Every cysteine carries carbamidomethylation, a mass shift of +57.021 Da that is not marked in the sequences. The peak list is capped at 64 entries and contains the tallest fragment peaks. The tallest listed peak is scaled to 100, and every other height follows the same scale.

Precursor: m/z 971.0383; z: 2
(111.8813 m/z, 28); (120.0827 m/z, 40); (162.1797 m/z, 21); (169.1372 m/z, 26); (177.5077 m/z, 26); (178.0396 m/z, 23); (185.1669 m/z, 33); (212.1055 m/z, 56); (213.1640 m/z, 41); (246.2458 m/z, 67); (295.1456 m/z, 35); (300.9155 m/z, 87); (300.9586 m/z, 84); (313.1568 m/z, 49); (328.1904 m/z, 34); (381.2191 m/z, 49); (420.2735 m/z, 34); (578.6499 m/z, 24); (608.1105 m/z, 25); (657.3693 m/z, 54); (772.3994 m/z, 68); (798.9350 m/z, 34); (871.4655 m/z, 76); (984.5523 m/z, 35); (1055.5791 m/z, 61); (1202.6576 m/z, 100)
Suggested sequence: VLDPNTVFALVN[Deamidated]YISFK
Assignment confidence: confident, 99%
Next best: none
Calculated mass: 1940.0295 Da
Matched intensity: 63%
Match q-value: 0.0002
Source protein: Alpha-1-antiproteinase (SERPINA1, P34955)
Location: 197-213
Organism: Bos taurus
Neutral mass: 1940.062 Da
Ions assigned: imm F at 120.0827, a2+ at 185.1669, internal-PN at 212.1055, b2+ at 213.1640, internal-PNT-H2O at 295.1456, internal-PNT at 313.1568, b3+ at 328.1904, y3+ at 381.2191, y5+ at 657.3693, y6+ at 772.3994, y14-NH3++ at 798.9350, y7+ at 871.4655, y8+ at 984.5523, y9+ at 1055.5791, y10+ at 1202.6576

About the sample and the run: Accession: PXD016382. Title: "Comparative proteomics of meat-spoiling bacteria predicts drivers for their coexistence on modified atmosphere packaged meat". The proteins had been digested by trypsin. Which instrument and fragmentation? Q Exactive HF-X and HCD.